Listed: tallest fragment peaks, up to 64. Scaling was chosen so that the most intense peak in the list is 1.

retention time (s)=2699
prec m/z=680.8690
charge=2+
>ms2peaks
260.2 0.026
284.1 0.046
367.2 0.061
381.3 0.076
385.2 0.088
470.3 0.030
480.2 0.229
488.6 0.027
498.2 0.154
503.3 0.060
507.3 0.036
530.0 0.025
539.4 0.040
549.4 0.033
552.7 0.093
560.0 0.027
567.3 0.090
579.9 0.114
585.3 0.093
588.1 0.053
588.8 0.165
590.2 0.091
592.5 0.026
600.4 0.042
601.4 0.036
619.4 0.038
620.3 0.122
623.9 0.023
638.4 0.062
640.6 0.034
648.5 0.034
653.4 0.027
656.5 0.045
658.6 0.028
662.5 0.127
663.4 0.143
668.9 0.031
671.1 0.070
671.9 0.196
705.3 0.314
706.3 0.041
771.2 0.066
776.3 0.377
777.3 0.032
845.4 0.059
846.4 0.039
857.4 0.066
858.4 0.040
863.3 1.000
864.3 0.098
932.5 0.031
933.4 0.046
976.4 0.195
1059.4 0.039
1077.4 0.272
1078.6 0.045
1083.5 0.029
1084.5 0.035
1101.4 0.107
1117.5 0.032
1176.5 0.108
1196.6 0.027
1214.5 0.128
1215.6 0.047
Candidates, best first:
- AIVTLSADSNEIK (confidence 99%)
Chemical formula: C58H101N15O22 | Calculated monoisotopic mass: 1359.7246 Da | Mass error: -0.8 ppm | Intensity explained: 77% | Bonds covered: 10 of 12 | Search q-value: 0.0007 | Order taken from the database: A1-I2, N10-E11
Labelled peaks: 260.2 -> y2 | 284.1 -> b3 | 367.2 -> b4-H2O | 385.2 -> b4 | 470.3 -> a5 | 480.2 -> b5-H2O | 498.2 -> b5 | 503.3 -> y4 | 539.4 -> y10^2 | 567.3 -> b6-H2O | 579.9 -> y11-H2O^2 | 585.3 -> b6 | 588.8 -> y11^2 | 590.2 -> y5 | 638.4 -> b7-H2O | 671.9 -> prec-H2O^2 | 705.3 -> y6 | 706.3 -> y6+i | 771.2 -> b8 | 776.3 -> y7 | 777.3 -> y7+i | 845.4 -> y8-H2O | 858.4 -> b9 | 863.3 -> y8 | 864.3 -> y8+i | 976.4 -> y9 | 1059.4 -> y10-H2O | 1077.4 -> y10 | 1078.6 -> y10+i | 1083.5 -> b11-H2O | 1084.5 -> b11-NH3 | 1101.4 -> b11 | 1176.5 -> y11 | 1196.6 -> b12-H2O | 1214.5 -> b12 | 1215.6 -> b12+i

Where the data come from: Enzyme used for proteolysis: trypsin. How were the spectra acquired? On LTQ Orbitrap Velos, using CID. MS2 resolution: low (0.5 m/z tolerance).